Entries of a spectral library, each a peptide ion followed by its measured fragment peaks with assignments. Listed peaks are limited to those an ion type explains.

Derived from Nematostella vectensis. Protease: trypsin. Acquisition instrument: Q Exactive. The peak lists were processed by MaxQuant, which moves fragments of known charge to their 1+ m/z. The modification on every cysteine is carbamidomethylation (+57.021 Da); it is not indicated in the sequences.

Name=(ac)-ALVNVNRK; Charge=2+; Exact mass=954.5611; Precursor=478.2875
Ion m/z	Relative intensity	ion
72.081	0.460	imm(V)
84.081	0.095	imm(K-NH3)
86.061	0.018	a1
86.097	1.000	imm(L/I)
87.056	0.025	imm(N)
114.055	0.023	b1
129.102	0.126	y1-H2O
130.086	0.033	y1-NH3
147.112	0.062	y1
185.165	0.095	internal-LV-CO
199.144	0.022	a2
213.160	0.051	internal-LV
214.119	0.032	internal-VN
227.139	0.503	b2
298.213	0.038	a3
303.214	0.020	y2
326.206	0.091	b3
417.255	0.066	y3
421.763	0.102	y7(2+)
484.260	0.018	internal-NVNR
516.326	0.118	y4
613.343	0.100	y5-NH3
630.368	0.556	y5
712.407	0.028	y6-NH3
729.436	0.393	y6
955.569	0.361	prec
Match probability: 99%